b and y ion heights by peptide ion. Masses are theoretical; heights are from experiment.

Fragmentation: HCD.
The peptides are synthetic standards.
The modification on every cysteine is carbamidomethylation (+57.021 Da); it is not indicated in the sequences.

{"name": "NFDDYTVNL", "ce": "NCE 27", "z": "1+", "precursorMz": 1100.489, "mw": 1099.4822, "mass_to_charge": [246.145, 262.119, 492.173, 655.236, 756.284, 855.352], "rel_int": [25, 50, 100, 37, 45, 35], "label": ["y2", "b2", "b4", "b5", "b6", "b7"]}

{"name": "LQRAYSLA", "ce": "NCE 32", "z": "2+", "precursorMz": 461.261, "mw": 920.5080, "mass_to_charge": [203.139, 242.150, 360.195, 398.251, 469.288, 524.271, 632.352, 680.373, 719.383, 808.431, 832.468], "rel_int": [16, 4, 4, 10, 8, 2, 21, 11, 100, 9, 12], "label": ["y2", "b2", "b6++", "b3", "b4", "y5", "b5", "y6", "b6", "y7", "b7"]}

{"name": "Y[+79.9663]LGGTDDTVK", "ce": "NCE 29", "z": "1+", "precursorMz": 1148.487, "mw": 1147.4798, "mass_to_charge": [347.229, 462.256, 577.283, 678.330, 735.352, 792.373, 802.266, 903.313, 1002.382], "rel_int": [46, 100, 34, 18, 16, 85, 17, 33, 61], "label": ["y3", "y4", "y5", "y6", "y7", "y8", "b7", "b8", "b9"]}

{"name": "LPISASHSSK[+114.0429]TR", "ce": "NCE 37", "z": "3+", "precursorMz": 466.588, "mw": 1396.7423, "mass_to_charge": [175.119, 211.144, 276.167, 415.217, 458.733, 494.252, 518.305, 537.768, 594.310, 605.337, 642.836, 692.369, 829.427, 916.460, 987.497, 1074.529, 1187.613], "rel_int": [17, 22, 7, 39, 25, 13, 8, 74, 28, 41, 6, 100, 25, 22, 10, 23, 2], "label": ["y1", "b2", "y2", "y6++", "y7++", "y8++", "y3", "y9++", "y10++", "y4", "y11++", "y5", "y6", "y7", "y8", "y9", "y10"]}

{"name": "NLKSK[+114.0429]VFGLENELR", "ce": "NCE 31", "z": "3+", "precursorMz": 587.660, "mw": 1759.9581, "mass_to_charge": [175.119, 228.134, 288.203, 356.229, 387.211, 443.261, 489.256, 531.289, 660.331, 685.399, 703.375, 767.423, 773.415, 784.468, 823.965, 830.437, 931.536, 977.505, 1076.573], "rel_int": [15, 22, 16, 11, 5, 4, 7, 34, 60, 11, 10, 58, 34, 19, 10, 100, 9, 61, 10], "label": ["y1", "b2", "y2", "b3", "y6++", "b4", "y8++", "y4", "y5", "b5", "y11++", "y12++", "y6", "b6", "y13++", "y7", "b7", "y8", "y9"]}

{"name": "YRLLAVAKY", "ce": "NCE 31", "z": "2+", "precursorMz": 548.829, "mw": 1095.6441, "mass_to_charge": [182.081, 309.192, 310.176, 320.172, 358.726, 381.213, 458.292, 467.298, 480.282, 546.340, 551.319, 617.377, 716.445, 777.487, 787.482, 915.577, 933.588], "rel_int": [13, 1, 31, 3, 1, 10, 3, 23, 1, 5, 2, 23, 55, 1, 100, 8, 1], "label": ["y1", "b5++", "y2", "b2", "b6++", "y3", "b8++", "y8++", "y4", "b4", "y5", "b5", "b6", "y7", "b7", "b8", "y8"]}

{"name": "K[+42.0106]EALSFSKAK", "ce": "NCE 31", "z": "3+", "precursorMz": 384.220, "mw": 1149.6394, "mass_to_charge": [147.113, 217.142, 218.150, 290.676, 300.155, 334.192, 346.245, 371.193, 390.734, 426.253, 433.277, 484.277, 490.774, 571.309, 580.345, 667.377, 780.461, 851.499], "rel_int": [16, 7, 39, 8, 48, 9, 18, 100, 5, 1, 86, 12, 1, 6, 38, 59, 9, 1], "label": ["y1", "y4++", "y2", "y5++", "b2", "y6++", "y3", "b3", "y7++", "y8++", "y4", "b4", "y9++", "b5", "y5", "y6", "y7", "y8"]}

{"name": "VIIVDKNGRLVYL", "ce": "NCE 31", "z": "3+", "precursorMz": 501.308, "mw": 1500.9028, "mass_to_charge": [132.102, 213.160, 295.165, 326.244, 481.793, 498.303, 539.306, 554.846, 588.840, 604.380, 645.382, 685.911, 701.924, 720.440, 782.477, 834.483, 962.578, 995.600, 1077.605, 1176.674], "rel_int": [24, 55, 23, 8, 8, 21, 19, 7, 33, 8, 100, 7, 19, 9, 1, 20, 7, 11, 20, 5], "label": ["y1", "b2", "y2", "b3", "y8++", "b9++", "y9++", "b10++", "y10++", "b11++", "y11++", "b12++", "y12++", "y6", "b7", "y7", "y8", "b9", "y9", "y10"]}

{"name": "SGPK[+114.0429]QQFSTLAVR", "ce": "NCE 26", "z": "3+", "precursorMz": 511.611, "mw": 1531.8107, "mass_to_charge": [145.061, 175.119, 229.658, 242.114, 274.187, 280.182, 306.659, 323.698, 345.224, 370.688, 397.232, 444.222, 458.309, 484.251, 487.738, 525.291, 538.262, 559.356, 612.310, 646.388, 694.886, 740.369, 793.457, 887.437, 921.515, 974.469, 1075.517], "rel_int": [5, 4, 1, 2, 6, 3, 12, 2, 30, 14, 2, 13, 32, 10, 6, 2, 3, 50, 17, 100, 9, 30, 35, 5, 4, 2, 2], "label": ["b2", "y1", "y4++", "b3", "y2", "y5++", "b5++", "y6++", "y3", "b6++", "y7++", "b7++", "y4", "b4", "b8++", "y9++", "b9++", "y5", "b5", "y6", "y11++", "b6", "y7", "b7", "y8", "b8", "b9"]}

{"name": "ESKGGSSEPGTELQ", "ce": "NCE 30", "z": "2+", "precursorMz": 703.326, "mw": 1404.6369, "mass_to_charge": [147.076, 217.082, 260.160, 402.198, 459.220, 546.252, 573.749, 630.291, 633.284, 644.325, 762.326, 916.401, 1017.448, 1146.491, 1259.575], "rel_int": [100, 3, 44, 3, 3, 14, 8, 7, 5, 69, 34, 4, 9, 27, 18], "label": ["y1", "b2", "y2", "b4", "b5", "b6", "b12++", "b13++", "b7", "y6", "b8", "b10", "b11", "b12", "b13"]}

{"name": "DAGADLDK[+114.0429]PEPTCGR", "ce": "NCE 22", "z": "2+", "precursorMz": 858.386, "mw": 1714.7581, "mass_to_charge": [175.119, 187.071, 232.140, 244.093, 315.130, 392.171, 430.157, 493.219, 529.756, 543.241, 587.269, 590.271, 643.812, 658.268, 701.325, 719.314, 736.844, 765.354, 800.873, 816.367, 900.406, 1058.505, 1126.501, 1173.532, 1286.616, 1324.602, 1401.643, 1484.632], "rel_int": [2, 2, 4, 6, 6, 4, 9, 1, 4, 13, 2, 31, 9, 17, 12, 4, 4, 18, 14, 100, 53, 26, 18, 21, 8, 2, 5, 2], "label": ["y1", "b2", "y2", "b3", "b4", "y3", "b5", "y4", "y8++", "b6", "y9++", "y5", "y10++", "b7", "y11++", "y6", "y12++", "y13++", "y14++", "y7", "b8", "y8", "b10", "y9", "y10", "b12", "y11", "b13"]}

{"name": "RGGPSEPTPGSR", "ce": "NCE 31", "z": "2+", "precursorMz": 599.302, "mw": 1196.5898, "mass_to_charge": [175.119, 262.151, 271.151, 416.225, 455.236, 584.279, 614.326, 743.368, 782.379, 927.453, 936.453, 984.474, 1023.485, 1041.496], "rel_int": [30, 3, 3, 11, 4, 96, 100, 5, 51, 4, 5, 6, 17, 30], "label": ["y1", "y2", "b3", "y4", "b5", "b6", "y6", "y7", "b8", "y9", "b10", "y10", "b11", "y11"]}

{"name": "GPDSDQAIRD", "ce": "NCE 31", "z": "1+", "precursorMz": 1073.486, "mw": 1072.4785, "mass_to_charge": [270.108, 290.146, 357.140, 403.230, 472.167, 474.267, 600.226, 602.326, 671.263, 717.353, 784.347, 804.385, 919.412, 940.448, 1016.464], "rel_int": [3, 5, 2, 4, 5, 8, 4, 100, 8, 4, 7, 96, 15, 30, 3], "label": ["b3", "y2", "b4", "y3", "b5", "y4", "b6", "y5", "b7", "y6", "b8", "y7", "y8", "b9", "y9"]}